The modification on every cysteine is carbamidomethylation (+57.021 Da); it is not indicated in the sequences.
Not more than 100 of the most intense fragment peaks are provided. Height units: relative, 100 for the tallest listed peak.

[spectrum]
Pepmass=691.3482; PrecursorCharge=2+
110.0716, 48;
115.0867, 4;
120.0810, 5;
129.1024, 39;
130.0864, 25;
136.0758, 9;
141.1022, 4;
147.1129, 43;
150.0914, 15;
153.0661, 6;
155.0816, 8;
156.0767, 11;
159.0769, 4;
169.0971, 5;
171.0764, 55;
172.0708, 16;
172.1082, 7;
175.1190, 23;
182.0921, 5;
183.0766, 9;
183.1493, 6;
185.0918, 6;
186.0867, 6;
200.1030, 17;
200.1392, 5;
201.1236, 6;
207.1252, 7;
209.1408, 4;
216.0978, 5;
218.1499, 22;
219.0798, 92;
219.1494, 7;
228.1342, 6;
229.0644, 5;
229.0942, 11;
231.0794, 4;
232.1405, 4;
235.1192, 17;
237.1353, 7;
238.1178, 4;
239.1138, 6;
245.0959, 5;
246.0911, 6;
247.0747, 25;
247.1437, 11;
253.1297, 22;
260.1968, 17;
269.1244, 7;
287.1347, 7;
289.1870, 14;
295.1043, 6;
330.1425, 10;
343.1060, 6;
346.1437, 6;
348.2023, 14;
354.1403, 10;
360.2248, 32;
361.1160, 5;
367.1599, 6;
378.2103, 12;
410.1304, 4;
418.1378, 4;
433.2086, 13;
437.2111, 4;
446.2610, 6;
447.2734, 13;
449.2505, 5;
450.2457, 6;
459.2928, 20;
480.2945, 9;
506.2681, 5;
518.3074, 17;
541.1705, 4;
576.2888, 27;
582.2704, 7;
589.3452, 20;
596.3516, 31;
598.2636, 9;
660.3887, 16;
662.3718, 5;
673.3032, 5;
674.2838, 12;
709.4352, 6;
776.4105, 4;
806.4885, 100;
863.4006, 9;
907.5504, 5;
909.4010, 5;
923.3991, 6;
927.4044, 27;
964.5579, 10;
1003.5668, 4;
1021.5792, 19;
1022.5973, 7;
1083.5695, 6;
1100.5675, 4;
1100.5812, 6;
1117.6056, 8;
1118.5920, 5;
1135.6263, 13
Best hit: DMNGGTPLHVAAAK [secure]
Elemental formula: C58H96N18O19S | Theoretical neutral mass: 1380.6820 Da | Mass error: -0.1 ppm | Bond coverage: 11 of 13 | Observed mass: 1380.682 Da | Residues the ladder does not order: D1-M2, G5-T6
Annotation: y1 at 147.1129, y2 at 218.1499, y3 at 289.1870, y4 at 360.2248, y5 at 459.2928, y6 at 596.3516, y7 at 709.4352, y8 at 806.4885, y10 at 964.5579, y11 at 1021.5792, y12 at 1135.6263, b2 at 247.0747, b3 at 361.1160, b4 at 418.1378, b9 at 923.3991, y1-H2O at 129.1024, y1-NH3 at 130.0864, y2-H2O at 200.1392, y2-NH3 at 201.1236, y11-H2O at 1003.5668, y12-H2O at 1117.6056, y12-NH3 at 1118.5920, b2-H2O at 229.0644, b3-H2O at 343.1060, a2 at 219.0798, GT internal at 159.0769, NG internal at 172.0708, HV-CO internal at 209.1408, GGT internal at 216.0978, NGG internal at 229.0942, HV internal at 237.1353, MN internal at 246.0911, NGGT internal at 330.1425, PLH internal at 348.2023, PLHV internal at 447.2734, TPLH internal at 449.2505, PLHVA internal at 518.3074, PLHVAA internal at 589.3452, imm(H) at 110.0716

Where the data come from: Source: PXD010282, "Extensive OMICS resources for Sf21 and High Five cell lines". The study covers Spodoptera frugiperda and Trichoplusia ni. Conditions of this sample: strain: Sf21; material: cells; extract: tryptic peptides, high pH reversed-phase prefractionated; method: MaxQuant Andromeda peak list, HCD FTMS. Protease for the digest: trypsin. These are deconvoluted peaks, so an ion of higher charge, the precursor included, can appear at its 1+ m/z.